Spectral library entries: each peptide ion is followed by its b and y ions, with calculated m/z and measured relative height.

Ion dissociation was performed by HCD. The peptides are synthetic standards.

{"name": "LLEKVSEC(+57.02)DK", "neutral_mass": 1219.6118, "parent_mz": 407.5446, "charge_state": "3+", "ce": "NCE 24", "x": [865.408, 737.313, 638.245, 554.271, 551.213, 497.729, 433.208, 422.170, 262.140, 227.175, 147.113], "y": [10, 32, 33, 100, 4, 50, 26, 7, 1, 8, 6], "ann": ["y7", "y6", "y5", "y9++", "y4", "y8++", "y7++", "y3", "y2", "b2", "y1"]}

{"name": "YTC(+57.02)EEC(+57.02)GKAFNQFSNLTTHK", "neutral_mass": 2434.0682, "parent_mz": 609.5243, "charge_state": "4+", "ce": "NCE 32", "x": [1246.487, 1189.596, 1099.418, 1075.553, 1005.971, 947.495, 941.449, 876.928, 800.426, 796.913, 768.402, 758.009, 744.798, 724.326, 713.394, 704.354, 683.234, 680.768, 670.983, 623.747, 599.351, 584.954, 554.192, 550.213, 538.280, 486.267, 474.251, 425.149, 400.717, 385.219, 357.201, 300.179, 284.172, 265.118, 243.637, 147.113], "y": [3, 3, 4, 4, 14, 32, 16, 15, 100, 11, 4, 9, 16, 31, 43, 5, 8, 18, 4, 8, 29, 3, 8, 6, 3, 50, 10, 6, 13, 21, 7, 5, 30, 44, 2, 11], "ann": ["b10", "y10", "b9", "y9", "y17++", "y8", "y16++", "y15++", "y7", "y14++", "y13++", "y19+++", "b12++", "y18+++", "y6", "y12++", "b5", "b11++", "y17+++", "b10++", "y5", "y15+++", "b4", "b9++", "y9++", "y4", "y8++", "b3", "y7++", "y3", "y6++", "y5++", "y2", "b2", "y4++", "y1"]}

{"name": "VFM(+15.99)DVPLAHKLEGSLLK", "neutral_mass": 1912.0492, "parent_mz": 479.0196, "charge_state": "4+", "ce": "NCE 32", "x": [887.556, 760.446, 759.461, 702.932, 653.398, 646.377, 608.275, 605.334, 604.872, 556.311, 548.330, 512.811, 509.206, 466.248, 444.282, 435.934, 394.180, 260.197, 247.144, 147.113], "y": [15, 23, 15, 10, 100, 24, 7, 29, 23, 7, 28, 23, 28, 5, 6, 27, 4, 11, 11, 31], "ann": ["y8", "y14++", "y7", "y13++", "y12++", "y6", "b5", "y16+++", "y11++", "y15+++", "y10++", "y9++", "b4", "b12+++", "y8++", "y12+++", "b3", "y2", "b2", "y1"]}

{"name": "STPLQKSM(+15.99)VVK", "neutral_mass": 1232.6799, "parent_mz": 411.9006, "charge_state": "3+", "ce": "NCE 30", "x": [948.555, 835.471, 707.412, 579.317, 523.307, 492.285, 474.781, 418.239, 354.210, 345.250, 246.181, 189.087, 147.113], "y": [14, 37, 33, 29, 100, 19, 52, 13, 4, 3, 12, 58, 47], "ann": ["y8", "y7", "y6", "y5", "y9++", "y4", "y8++", "y7++", "y6++", "y3", "y2", "b2", "y1"]}

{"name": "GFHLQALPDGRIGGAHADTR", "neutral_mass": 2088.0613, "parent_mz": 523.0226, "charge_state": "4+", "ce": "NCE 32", "x": [979.500, 767.420, 753.892, 745.897, 718.374, 661.832, 654.336, 628.998, 613.305, 605.308, 599.290, 583.299, 555.792, 543.287, 527.281, 518.764, 502.931, 490.253, 479.252, 462.231, 455.240, 449.230, 441.557, 391.194, 370.864, 342.156, 327.672, 300.148, 276.167, 205.097, 175.119], "y": [7, 10, 14, 10, 9, 100, 36, 5, 11, 10, 5, 16, 26, 5, 3, 16, 3, 7, 6, 21, 11, 6, 43, 7, 75, 33, 4, 9, 68, 2, 10], "ann": ["b9", "b7", "y15++", "b15++", "y14++", "y13++", "b6", "y18+++", "y12++", "b18+++", "y5", "b5", "y11++", "b16+++", "y10++", "b10++", "y15+++", "b9++", "y14+++", "y4", "b4", "y9++", "y13+++", "y3", "y11+++", "b3", "b6++", "y5++", "y2", "b2", "y1"]}

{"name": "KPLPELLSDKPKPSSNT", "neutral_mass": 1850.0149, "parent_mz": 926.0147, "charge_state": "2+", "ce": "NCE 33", "x": [861.967, 858.468, 791.503, 756.899, 730.373, 678.419, 643.851, 633.320, 565.334, 505.225, 408.173, 339.239, 321.140, 234.108, 226.155, 120.066], "y": [5, 24, 13, 15, 44, 11, 6, 10, 11, 85, 9, 97, 6, 4, 100, 5], "ann": ["y16++", "y8", "b7", "y14++", "y7", "b6", "y12++", "y6", "b5", "y5", "y4", "b3", "y3", "y2", "b2", "y1"]}